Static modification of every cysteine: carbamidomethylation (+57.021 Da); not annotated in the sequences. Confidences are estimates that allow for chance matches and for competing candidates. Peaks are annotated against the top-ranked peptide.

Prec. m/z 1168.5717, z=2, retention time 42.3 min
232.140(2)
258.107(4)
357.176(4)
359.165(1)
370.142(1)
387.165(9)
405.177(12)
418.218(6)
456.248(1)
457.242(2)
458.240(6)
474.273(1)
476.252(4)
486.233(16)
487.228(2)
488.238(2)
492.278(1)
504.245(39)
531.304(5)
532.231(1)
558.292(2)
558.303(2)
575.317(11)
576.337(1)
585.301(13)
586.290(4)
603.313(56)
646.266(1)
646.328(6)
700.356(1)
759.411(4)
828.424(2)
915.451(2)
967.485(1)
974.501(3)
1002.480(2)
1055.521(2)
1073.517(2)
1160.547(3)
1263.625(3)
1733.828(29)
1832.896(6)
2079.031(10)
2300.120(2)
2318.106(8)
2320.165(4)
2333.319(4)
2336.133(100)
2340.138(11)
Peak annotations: 232.140 -> y2; 418.218 -> y3; 531.304 -> y4; 646.328 -> y5; 759.411 -> y6; 974.501 -> y8; 1263.625 -> y11; 1733.828 -> y16; 1832.896 -> y17; 2079.031 -> y19; 258.107 -> b2; 405.177 -> b3; 504.245 -> b4; 603.313 -> b5; 700.356 -> b6; 828.424 -> b7; 915.451 -> b8; 1002.480 -> b9; 1073.517 -> b10; 387.165 -> b3-H2O; 486.233 -> b4-H2O; 585.301 -> b5-H2O; 586.290 -> b5-NH3; 1055.521 -> b10-H2O; 476.252 -> a4; 575.317 -> a5; 2336.133 -> precursor; 357.176 -> internal QID; 474.273 -> internal QFVV
Best candidate: EQFVVPQSSAGTMSQIDLWGR [firm, 99%]
Modifications: none; Elemental formula: C102H158N28O33S; Calculated monoisotopic mass: 2335.1267 Da; Error: +0.9 ppm; Matched intensity: 86%; Source protein: UrcA family protein (CCNA_02728, A0A0H3CAK2); Residues: 24-44; Taxon: Caulobacter vibrioides; Specificity: one end was not made by the enzyme; Order not fixed by the main ion series: E1-Q2, G11-M13, S14-Q15, G20-R21

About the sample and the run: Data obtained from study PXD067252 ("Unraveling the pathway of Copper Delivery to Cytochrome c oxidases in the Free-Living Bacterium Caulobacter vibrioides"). Material from Caulobacter vibrioides NA1000 was analysed. Sample conditions: strain: NA1000; material: whole cells. The proteins underwent trypsin digestion. Instrument: timsTOF Pro.